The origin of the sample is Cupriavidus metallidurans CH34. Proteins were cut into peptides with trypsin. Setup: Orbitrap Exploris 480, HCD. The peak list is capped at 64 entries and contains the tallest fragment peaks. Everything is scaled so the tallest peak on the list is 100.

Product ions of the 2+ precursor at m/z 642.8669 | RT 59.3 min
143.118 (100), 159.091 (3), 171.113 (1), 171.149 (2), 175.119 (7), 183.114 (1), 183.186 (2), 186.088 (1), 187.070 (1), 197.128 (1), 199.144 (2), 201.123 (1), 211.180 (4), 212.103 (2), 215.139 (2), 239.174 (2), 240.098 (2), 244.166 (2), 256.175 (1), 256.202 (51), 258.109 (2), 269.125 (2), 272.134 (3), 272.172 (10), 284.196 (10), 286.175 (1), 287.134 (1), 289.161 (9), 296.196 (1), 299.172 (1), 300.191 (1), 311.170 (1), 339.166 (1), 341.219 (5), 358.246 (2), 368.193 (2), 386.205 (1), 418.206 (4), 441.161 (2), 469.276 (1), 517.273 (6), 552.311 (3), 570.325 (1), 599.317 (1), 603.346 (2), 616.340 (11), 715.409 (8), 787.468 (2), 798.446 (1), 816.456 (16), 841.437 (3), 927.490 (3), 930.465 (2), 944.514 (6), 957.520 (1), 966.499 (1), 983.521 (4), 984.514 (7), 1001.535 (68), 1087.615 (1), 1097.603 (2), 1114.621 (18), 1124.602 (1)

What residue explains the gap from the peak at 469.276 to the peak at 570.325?
They sit 101.049 apart, and that matches threonine (T) (residue mass 101.048).

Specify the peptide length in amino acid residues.
11 residues.

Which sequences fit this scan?
(cam)-ILGQTVVVENR - strong

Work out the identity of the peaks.
143.118 is a1, 171.113 is b1, 171.149 is int. VV-CO, 175.119 is y1, 183.114 is int. TV-H2O, 186.088 is int. GQ, 199.144 is int. VV, 201.123 is int. TV, 256.202 is a2, 269.125 is int. GQT-H2O, 272.134 is y2-NH3, 284.196 is b2, 287.134 is int. GQT, 289.161 is y2, 299.172 is int. LGQ, 300.191 is int. TVV, 341.219 is b3, 386.205 is int. GQTV, 418.206 is y3, 469.276 is b4, 517.273 is y4, 552.311 is b5-H2O, 570.325 is b5, 599.317 is y5-NH3, 616.340 is y5, 715.409 is y6, 798.446 is y7-H2O, 816.456 is y7, 927.490 is y8-NH3, 944.514 is y8, 983.521 is y9-H2O, 984.514 is y9-NH3, 1001.535 is y9, 1097.603 is y10-NH3, 1114.621 is y10